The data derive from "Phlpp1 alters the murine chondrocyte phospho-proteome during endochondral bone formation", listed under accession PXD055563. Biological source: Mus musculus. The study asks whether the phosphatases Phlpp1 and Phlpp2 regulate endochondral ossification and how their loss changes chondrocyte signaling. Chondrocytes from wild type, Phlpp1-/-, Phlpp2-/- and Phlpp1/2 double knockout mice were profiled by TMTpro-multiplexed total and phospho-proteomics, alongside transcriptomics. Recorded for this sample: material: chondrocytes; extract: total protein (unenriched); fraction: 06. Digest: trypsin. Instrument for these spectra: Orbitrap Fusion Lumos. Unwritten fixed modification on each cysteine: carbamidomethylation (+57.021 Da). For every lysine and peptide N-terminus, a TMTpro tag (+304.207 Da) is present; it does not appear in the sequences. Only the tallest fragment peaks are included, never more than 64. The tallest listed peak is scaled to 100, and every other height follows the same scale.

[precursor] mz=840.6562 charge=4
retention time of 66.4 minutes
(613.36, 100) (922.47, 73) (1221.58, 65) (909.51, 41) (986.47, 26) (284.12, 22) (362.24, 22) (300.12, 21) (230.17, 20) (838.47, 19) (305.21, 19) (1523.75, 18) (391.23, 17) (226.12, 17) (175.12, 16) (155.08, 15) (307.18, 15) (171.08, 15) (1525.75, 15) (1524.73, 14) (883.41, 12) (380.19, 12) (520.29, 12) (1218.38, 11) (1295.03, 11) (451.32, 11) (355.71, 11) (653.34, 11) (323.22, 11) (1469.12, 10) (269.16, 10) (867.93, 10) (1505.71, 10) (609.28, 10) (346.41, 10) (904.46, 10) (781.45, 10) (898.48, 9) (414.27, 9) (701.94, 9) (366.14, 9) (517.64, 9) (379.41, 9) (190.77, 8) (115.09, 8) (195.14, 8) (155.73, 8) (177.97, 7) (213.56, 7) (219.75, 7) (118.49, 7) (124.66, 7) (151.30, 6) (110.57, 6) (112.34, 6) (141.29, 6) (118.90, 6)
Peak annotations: 175.12 = y1, 986.47 = y10, 362.24 = b1, 613.36 = b4, 781.45 = b6, 838.47 = b7, 909.51 = b8, 653.34 = y7-64, 922.47 = y10-64, 226.12 = internal-GPA, 284.12 = internal-PGE, 300.12 = internal-GEP(ox), 380.19 = internal-PGPAG, 305.21 = tag ion
Suggested sequence: GPPGPAGAP(ox)GPQGFQGNPGEPGEP(ox)GVSGPM(ox)GPR
Match probability: 15%
Lower-ranked matches: GPPGPAGAPGPQGFQGNP(ox)GEPGEP(ox)GVSGPM(ox)GPR (prob. 5%); GPPGPAGAPGPQGFQGNPGEP(ox)GEP(ox)GVSGPM(ox)GPR (prob. 5%)
Neutral mass: 3358.596 Da